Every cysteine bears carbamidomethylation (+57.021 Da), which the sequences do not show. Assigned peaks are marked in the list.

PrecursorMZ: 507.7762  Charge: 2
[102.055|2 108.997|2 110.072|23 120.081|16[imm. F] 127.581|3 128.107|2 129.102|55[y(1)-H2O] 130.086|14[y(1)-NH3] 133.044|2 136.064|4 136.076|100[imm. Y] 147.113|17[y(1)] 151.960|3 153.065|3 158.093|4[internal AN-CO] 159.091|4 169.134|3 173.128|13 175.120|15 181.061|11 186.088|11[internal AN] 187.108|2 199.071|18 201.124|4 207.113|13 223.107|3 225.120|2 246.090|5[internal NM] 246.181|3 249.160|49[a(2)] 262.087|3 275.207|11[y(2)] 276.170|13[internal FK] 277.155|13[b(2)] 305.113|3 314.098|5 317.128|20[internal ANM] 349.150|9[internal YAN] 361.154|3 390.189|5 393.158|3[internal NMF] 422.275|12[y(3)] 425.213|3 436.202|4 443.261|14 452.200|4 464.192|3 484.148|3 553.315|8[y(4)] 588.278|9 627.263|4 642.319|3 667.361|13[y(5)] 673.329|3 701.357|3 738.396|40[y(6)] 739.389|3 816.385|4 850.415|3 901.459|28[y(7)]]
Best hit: IYANMFKK, 99%
Monoisotopic mass: 1013.5368 Da
Mass error: +1.0 ppm
Explained intensity: 67%
Bond coverage: 7 of 7
From protein: Peptidyl-prolyl cis-trans isomerase FKBP5 (FKBP5, Q13451)
Position in protein: 408-415
Species: Homo sapiens
Observed mass: 1013.538 Da

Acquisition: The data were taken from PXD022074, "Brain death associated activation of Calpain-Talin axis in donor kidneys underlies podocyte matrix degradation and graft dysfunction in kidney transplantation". The biological material was derived from Homo sapiens. The sample: run type: fraction series; material: kidney cortex biopsy, pooled; fraction: gel slice 13. enzyme=trypsin. Acquisition was done on Q Exactive HF.